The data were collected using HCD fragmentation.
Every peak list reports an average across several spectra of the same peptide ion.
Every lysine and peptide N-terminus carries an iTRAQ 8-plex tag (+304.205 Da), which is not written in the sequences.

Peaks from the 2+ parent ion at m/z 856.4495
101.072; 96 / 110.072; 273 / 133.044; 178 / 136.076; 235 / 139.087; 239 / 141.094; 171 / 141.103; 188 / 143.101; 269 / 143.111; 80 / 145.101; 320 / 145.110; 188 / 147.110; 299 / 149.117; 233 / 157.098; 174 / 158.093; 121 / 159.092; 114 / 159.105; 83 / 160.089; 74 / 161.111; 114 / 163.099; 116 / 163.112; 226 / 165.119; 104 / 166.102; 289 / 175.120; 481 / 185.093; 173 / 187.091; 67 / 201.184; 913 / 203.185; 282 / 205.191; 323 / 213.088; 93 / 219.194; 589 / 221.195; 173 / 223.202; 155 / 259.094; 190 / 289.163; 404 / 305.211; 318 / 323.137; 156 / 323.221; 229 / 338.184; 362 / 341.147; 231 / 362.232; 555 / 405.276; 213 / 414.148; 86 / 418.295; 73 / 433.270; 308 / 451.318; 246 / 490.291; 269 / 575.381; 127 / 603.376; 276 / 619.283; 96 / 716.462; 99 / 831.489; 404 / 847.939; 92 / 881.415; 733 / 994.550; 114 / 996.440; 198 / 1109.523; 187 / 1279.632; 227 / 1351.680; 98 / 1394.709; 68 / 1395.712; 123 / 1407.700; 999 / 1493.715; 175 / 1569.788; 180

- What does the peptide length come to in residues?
  Its length is 13 residues.

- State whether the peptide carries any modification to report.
  The answer is no.

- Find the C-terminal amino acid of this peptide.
  Arginine (R)

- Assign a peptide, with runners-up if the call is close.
  GAGLLDYVNSENR
Chance of being right: 99%

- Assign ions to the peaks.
  - 136.076: Imm-Y
- 158.093: y1-NH3
- 175.120: y1
- 289.163: y2
- 305.211: cleaved tag
- 362.232: b1
- 405.276: a2
- 433.270: b2
- 490.291: b3
- 575.381: a4
- 603.376: b4
- 619.283: y5
- 716.462: b5
- 831.489: b6
- 847.939: precursor-NH3++
- 881.415: y7
- 994.550: b7
- 996.440: y8
- 1109.523: y9
- 1279.632: y11

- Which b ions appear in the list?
  b1, b2, b3, b4, b5, b6 and b7.

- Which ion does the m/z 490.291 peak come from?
  The peak at m/z 490.291 belongs to b3, i.e. the first 3 residues (GAG), charge 1+.